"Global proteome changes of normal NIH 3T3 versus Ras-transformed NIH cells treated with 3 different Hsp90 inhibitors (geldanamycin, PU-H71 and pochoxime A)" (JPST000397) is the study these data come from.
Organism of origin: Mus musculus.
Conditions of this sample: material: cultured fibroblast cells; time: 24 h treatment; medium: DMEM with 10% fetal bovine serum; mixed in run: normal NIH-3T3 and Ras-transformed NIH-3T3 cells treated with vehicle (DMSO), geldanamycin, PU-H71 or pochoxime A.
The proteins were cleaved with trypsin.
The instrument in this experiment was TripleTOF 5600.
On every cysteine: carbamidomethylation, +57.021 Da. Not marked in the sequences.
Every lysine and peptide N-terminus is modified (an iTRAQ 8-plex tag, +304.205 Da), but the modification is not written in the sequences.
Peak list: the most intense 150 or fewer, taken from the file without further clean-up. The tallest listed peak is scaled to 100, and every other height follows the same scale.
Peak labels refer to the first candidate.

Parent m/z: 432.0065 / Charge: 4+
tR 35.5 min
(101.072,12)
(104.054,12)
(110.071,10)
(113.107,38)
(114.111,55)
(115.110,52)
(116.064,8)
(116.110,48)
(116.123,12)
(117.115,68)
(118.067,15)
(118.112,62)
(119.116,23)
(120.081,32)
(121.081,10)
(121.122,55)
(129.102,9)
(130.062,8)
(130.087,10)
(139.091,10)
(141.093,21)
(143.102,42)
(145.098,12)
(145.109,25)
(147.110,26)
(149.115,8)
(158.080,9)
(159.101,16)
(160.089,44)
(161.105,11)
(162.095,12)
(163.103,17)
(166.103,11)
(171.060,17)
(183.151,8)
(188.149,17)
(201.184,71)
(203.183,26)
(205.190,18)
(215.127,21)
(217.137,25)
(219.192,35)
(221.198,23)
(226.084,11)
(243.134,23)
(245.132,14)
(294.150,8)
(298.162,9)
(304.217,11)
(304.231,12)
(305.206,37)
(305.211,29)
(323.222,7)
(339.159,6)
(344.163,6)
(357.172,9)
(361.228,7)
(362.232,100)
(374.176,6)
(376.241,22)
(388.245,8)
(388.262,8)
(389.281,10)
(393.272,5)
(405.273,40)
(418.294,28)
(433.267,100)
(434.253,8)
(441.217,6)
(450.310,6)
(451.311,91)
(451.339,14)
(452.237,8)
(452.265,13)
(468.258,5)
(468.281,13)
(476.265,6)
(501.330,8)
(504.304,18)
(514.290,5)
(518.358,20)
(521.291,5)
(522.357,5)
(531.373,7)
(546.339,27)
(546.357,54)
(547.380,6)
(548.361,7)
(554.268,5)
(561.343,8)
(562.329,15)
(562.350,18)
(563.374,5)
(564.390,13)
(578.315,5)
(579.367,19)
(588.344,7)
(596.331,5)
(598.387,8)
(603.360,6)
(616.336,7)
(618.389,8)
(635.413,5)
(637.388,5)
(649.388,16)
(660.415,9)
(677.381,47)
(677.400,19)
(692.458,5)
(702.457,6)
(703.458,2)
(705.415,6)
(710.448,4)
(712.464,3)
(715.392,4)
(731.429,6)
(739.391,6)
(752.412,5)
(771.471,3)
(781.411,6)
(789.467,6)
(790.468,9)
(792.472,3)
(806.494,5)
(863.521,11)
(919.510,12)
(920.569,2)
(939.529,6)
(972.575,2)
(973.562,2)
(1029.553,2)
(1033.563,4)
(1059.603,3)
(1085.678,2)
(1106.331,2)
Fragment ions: 451.311 (y1 +K), 579.367 (y2 +Q), 692.458 (y3 +L), 806.494 (y4 +N), 468.281 (y5²⁺ +E), 362.232 (b1 +G), 546.357 (b3 +AL), 677.400 (b4 +M), 790.468 (b5 +L), 919.510 (b6 +E), 1033.563 (b7 +N), 562.350 (y2-NH3), 789.467 (y4-NH3), 405.273 (a2), 518.358 (a3), 357.172 (int(LEN)), 104.054 (Imm-M), 305.211 (intact tag), 113.107 (reporter), 114.111 (reporter), 115.110 (reporter), 116.110 (reporter), 116.123 (reporter), 117.115 (reporter), 118.112 (reporter), 119.116 (reporter), 121.122 (reporter)
Ranking:
* GALMLENLQK	high, 99%
Modified residues: only the fixed ones | Formula: C62[13C]14H133N19[15N]2O21S | Precursor error: -8.5 ppm | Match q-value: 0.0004 | Protein's organism: Mus musculus | Neutral mass: 1723.997 Da